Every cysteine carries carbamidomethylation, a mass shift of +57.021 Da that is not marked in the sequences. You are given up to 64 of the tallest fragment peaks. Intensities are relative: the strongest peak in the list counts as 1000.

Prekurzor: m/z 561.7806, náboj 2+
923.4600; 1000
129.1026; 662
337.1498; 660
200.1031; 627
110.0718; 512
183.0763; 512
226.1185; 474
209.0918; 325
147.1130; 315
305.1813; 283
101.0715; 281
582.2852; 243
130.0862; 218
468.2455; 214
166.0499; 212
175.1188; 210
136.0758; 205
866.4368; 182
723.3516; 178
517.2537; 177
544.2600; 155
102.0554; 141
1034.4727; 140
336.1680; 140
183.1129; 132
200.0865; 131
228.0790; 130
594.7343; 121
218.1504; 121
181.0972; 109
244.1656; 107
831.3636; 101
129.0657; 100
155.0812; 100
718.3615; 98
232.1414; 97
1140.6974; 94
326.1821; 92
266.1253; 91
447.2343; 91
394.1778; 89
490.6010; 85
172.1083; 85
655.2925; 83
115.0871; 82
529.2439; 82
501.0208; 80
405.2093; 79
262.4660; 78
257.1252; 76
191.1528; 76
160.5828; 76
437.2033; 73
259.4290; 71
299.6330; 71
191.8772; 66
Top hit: AQGGNLNYSAK [confident, 99%]
Modifications: none
Calculated monoisotopic mass: 1121.5465 Da
Precursor mass error: +0.1 ppm
Explained intensity: 48%
Backbone bonds with an ion: 8 of 10
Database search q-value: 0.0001
Protein: Lysosomal dipeptide transporter MFSD1 (Mfsd1, Q9DC37)
Position in protein: 443-453
Taxon: Mus musculus
Observed mass: 1121.547 Da
Ions assigned: 923.4600 = y9, 129.1026 = y1-H2O, 200.1031 = b2, 183.0763 = b2-NH3, 147.1130 = y1, 305.1813 = y3, 101.0715 = imm. Q, 582.2852 = y5, 130.0862 = y1-NH3, 468.2455 = y4, 136.0758 = imm. Y, 866.4368 = y8, 517.2537 = y10-H2O^2, 218.1504 = y2, 172.1083 = a2, 405.2093 = y7^2, 257.1252 = b3

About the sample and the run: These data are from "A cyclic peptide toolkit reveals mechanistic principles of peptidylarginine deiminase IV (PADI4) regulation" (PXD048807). The sample analysed here came from Mus musculus. Recorded for this sample: strain: E14 mouse embryonic stem cells; material: cell lysate; genotype: stable expression of human PADI4; extract: cyclic peptide pull-down. The digestion used trypsin. Instrument: Q Exactive, HCD.